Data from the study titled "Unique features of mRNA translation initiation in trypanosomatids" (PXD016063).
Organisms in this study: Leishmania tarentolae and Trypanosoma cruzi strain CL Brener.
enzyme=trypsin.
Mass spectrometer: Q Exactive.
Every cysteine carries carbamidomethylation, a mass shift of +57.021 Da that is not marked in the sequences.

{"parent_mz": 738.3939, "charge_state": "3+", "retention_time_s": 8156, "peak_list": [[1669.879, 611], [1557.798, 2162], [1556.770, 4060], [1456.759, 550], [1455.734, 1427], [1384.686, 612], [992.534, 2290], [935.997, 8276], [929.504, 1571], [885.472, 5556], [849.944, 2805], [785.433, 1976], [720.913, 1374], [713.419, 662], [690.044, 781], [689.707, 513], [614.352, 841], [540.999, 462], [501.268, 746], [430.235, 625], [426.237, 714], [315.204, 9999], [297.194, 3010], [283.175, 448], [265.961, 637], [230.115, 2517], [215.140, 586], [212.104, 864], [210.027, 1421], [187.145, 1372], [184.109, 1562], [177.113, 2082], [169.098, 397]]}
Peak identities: 315.20 -> y3; 430.24 -> y4; 501.27 -> y5; 614.35 -> y6; 713.42 -> y7; 929.50 -> y9; 720.91 -> y13 2+; 785.43 -> y14 2+; 849.94 -> y15 2+; 885.47 -> y16 2+; 936.00 -> y17 2+; 992.53 -> y18 2+; 230.12 -> b3; 297.19 -> y3-H2O; 212.10 -> b3-H2O; 426.24 -> b5-H2O; 169.10 -> internal-PA; 187.15 -> internal-TL-CO; 215.14 -> internal-TL
Proposed sequence: AGTLTAEELERISEVIADPAK
Conf.: 99%
Molecular formula: C95H161N25O35 | Calculated monoisotopic mass: 2212.1587 Da | Mass error: +0.5 ppm | Explained intensity: 73% | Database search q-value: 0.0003 | Source protein: 40S ribosomal protein S18, putative (Tc00.1047053506679.100, Q4E093) | Protein's organism: Trypanosoma cruzi